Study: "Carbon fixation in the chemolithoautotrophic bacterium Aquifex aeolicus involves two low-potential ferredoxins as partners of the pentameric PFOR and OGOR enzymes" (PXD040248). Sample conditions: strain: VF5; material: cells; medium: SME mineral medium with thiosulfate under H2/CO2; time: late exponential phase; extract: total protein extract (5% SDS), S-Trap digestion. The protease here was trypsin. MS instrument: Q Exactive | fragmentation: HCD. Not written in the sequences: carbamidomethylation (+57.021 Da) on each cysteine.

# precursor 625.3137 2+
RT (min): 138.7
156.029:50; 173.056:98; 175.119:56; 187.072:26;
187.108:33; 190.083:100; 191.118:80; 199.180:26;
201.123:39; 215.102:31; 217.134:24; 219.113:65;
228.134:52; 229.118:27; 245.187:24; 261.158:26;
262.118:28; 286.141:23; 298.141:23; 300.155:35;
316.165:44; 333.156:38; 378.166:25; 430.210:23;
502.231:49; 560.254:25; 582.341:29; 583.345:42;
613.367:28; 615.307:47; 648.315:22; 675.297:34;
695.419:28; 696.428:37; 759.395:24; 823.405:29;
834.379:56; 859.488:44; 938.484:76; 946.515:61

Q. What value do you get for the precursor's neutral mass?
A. The m/z less the proton mass (1.00728), all multiplied by 2, is 1248.613 Da.

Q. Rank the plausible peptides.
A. {"AFNPFAGELLNG": "very high, 99%"}

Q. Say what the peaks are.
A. 190.083: y2 +NG; 219.113: b2 +AF; 333.156: b3 +N; 430.210: b4 +P; 648.315: b6 +FA; 834.379: b8 +GE; 173.056: y2-NH3; 286.141: y3-NH3; 560.254: b5-NH3; 191.118: a2; 300.155: GEL internal; 316.165: PFA internal; 502.231: PFAGE internal

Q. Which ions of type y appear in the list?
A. y2.